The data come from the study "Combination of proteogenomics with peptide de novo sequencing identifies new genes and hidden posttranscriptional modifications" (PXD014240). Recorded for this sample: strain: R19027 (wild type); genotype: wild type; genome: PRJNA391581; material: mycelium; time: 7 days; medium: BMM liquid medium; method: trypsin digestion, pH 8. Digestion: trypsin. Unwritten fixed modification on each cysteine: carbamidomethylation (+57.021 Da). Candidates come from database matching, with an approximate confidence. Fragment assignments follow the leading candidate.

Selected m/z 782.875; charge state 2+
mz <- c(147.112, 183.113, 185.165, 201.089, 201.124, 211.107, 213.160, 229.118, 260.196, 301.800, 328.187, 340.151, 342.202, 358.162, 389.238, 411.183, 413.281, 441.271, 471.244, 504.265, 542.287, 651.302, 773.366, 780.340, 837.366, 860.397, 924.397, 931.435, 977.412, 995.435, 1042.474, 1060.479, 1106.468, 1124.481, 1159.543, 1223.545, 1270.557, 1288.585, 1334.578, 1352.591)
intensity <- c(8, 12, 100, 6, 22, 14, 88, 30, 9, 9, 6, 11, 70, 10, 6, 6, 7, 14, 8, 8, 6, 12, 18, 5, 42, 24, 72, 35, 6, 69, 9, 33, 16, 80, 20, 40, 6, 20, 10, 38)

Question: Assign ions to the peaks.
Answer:
147.112 → y(1) +K
260.196 → y(2) +L
389.238 → y(3) +E
504.265 → y(4) +D
651.302 → y(5) +M(ox)
780.340 → y(6) +E
837.366 → y(7) +G
924.397 → y(8) +S
995.435 → y(9) +A
1124.481 → y(10) +E
1223.545 → y(11) +V
1352.591 → y(12) +E
213.160 → b(2) +LV
342.202 → b(3) +E
441.271 → b(4) +V
773.366 → y(7)-CH4SO
860.397 → y(8)-CH4SO
931.435 → y(9)-CH4SO
1060.479 → y(10)-CH4SO
1106.468 → y(10)-H2O
1159.543 → y(11)-CH4SO
1288.585 → y(12)-CH4SO
1334.578 → y(12)-H2O
185.165 → a(2)
201.089 → int EA
201.124 → int VE-CO
211.107 → int VE-H2O
229.118 → int VE
328.187 → int VEV
340.151 → int EVE-H2O
358.162 → int EVE

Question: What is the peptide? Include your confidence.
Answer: LVEVEASGEM(ox)DELK
ID confidence: 0.99

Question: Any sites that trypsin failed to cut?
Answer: No site was missed.

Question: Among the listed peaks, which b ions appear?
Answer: b2, b3 and b4.

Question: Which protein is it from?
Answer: histidine kinase (SMACR_00616, A0A8S8ZHC5), residues 665 to 678.

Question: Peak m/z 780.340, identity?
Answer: The signal at m/z 780.340 is annotated y(6): the last 6 residues (EMDELK), charge 1+.